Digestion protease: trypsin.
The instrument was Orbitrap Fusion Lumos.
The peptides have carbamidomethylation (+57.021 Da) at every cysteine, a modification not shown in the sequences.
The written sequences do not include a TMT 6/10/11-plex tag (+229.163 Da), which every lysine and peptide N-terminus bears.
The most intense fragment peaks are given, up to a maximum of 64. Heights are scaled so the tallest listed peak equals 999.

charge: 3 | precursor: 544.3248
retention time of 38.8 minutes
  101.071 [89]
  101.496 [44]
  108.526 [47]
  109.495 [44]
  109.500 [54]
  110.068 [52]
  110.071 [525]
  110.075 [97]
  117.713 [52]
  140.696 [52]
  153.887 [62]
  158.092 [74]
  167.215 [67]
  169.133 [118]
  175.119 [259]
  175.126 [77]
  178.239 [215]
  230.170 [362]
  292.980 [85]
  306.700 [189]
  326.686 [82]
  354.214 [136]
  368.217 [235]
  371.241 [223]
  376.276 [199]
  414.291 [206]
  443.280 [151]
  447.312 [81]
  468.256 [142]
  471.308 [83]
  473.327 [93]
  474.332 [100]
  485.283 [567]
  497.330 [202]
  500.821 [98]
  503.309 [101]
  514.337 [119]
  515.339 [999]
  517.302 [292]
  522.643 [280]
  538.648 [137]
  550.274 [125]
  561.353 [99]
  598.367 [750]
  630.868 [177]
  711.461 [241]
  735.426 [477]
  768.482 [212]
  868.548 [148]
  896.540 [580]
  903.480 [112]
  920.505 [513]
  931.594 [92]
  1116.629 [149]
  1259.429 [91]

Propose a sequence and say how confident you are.
1. ALTPVGQHLNPVR (confidence 99%)

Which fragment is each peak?
101.07 = immonium Q; 110.07 = immonium H; 158.09 = y1-NH3; 175.12 = y1; 230.17 = tag ion; 354.21 = y3-NH3; 368.22 = y6 2+; 371.24 = y3; 414.29 = b2; 468.26 = y4-NH3; 485.28 = y4; 497.33 = b3-H2O; 515.34 = b3; 517.30 = b8 2+; 538.65 = prec-NH3 3+; 598.37 = y5; 630.87 = b10 2+; 711.46 = b5; 735.43 = y6; 768.48 = b6; 868.55 = a7; 896.54 = b7; 903.48 = y8-NH3; 920.51 = y8; 1116.63 = y10

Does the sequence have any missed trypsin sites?
It has none.

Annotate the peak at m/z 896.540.
For m/z 896.540, the assignment is b7: the first 7 residues (ALTPVGQ), charge 1+.

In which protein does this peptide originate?
2-hydroxyacyl-CoA lyase 2 (ILVBL, A0ABI7ZVR3), residues 498 to 510.